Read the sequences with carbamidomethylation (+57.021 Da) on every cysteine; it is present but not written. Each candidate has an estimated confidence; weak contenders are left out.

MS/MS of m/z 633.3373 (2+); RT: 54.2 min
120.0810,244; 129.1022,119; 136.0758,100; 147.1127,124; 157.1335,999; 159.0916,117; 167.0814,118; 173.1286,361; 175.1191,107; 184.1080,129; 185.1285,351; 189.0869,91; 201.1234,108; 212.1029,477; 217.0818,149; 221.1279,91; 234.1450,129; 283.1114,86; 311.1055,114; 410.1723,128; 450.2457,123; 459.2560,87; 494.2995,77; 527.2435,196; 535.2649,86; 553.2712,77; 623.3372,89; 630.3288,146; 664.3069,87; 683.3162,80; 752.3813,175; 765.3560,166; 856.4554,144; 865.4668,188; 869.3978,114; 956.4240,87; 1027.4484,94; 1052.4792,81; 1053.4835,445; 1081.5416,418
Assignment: AISEIEEFISK (confidence 0.99)
Error: +3.9 ppm
Bond coverage: 7 of 10
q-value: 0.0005
Taxon: Psylliodes chrysocephalus
Order taken from the database: A1-I2, S3-E4, F8-I9
Peak identities: 120.0810 (imm. F), 129.1022 (y1-H2O), 147.1127 (y1), 157.1335 (a2), 185.1285 (b2), 234.1450 (y2), 494.2995 (y4), 623.3372 (y5), 752.3813 (y6), 865.4668 (y7), 1081.5416 (y9)
Likely interfering peptide: KCDLLLQDFTECSLR/3 at m/z 633.31, with 175.1191 (y1), 535.2649 (y4), 630.3288 (b5), 664.3069 (y5), 765.3560 (y6), 1027.4484 (y8)

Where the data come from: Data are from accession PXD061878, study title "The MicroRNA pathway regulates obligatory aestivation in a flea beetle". The origin of the sample is Psylliodes chrysocephalus. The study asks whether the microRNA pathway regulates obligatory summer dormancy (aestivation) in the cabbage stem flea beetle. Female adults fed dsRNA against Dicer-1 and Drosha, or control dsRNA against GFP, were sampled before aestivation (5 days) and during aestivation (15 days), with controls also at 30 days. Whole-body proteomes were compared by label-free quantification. Enzyme used for proteolysis: trypsin. Instrument and fragmentation method: Q Exactive, HCD.